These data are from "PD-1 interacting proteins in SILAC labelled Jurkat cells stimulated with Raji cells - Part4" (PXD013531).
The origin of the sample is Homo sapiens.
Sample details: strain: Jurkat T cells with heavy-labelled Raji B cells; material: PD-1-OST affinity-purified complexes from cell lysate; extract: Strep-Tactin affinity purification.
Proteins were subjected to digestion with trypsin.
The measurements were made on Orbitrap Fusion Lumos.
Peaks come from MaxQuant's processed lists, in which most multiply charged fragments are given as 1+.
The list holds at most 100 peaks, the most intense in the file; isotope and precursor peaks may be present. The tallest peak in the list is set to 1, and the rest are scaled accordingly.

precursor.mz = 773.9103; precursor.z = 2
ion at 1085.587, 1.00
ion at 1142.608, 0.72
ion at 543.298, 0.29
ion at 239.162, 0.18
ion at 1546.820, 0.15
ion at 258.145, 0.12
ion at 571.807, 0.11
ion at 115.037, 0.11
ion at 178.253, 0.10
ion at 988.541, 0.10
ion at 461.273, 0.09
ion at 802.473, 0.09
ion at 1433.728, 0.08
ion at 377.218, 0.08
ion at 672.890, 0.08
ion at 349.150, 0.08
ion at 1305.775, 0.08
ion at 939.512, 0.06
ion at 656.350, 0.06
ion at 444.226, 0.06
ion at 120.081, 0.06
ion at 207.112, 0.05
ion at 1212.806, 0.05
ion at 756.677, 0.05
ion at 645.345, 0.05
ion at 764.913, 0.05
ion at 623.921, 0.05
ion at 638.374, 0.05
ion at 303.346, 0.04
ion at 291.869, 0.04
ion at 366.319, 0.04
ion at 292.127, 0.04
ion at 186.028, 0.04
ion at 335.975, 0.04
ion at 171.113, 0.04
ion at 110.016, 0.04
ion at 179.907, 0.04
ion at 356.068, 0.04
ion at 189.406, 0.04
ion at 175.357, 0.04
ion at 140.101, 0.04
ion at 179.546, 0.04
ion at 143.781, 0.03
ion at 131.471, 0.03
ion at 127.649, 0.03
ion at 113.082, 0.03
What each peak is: y3 +YLR(+10) 461.27; y6 +DLL 802.47; y8 +GE 988.54; y9 +P 1085.59; y9²⁺ 543.30; y10 +G 1142.61; y10²⁺ 571.81; y11²⁺ +F 645.35; y13 +GS 1433.73; b2 +IG 171.11; b3 +S 258.15; b5-H2O 444.23; prec-H2O²⁺ 764.91; prec 1546.82; int. GSF 292.13; int. GSFG 349.15; imm(F) 120.08
Peptide: IGSFGPGEDLLYLR(+10)
Estimated confidence: 99%
Next best: none in contention
Elemental formula: C65[13C]6H109N13[15N]4O21 | Precursor mass error: -0.4 ppm | Cleavages seen: 8 of 13 | Protein: Acetyl-CoA carboxylase 2 (ACACB, O00763) | Location: 1799-1812 | Protein's organism: Homo sapiens | Neutral mass: 1545.806 Da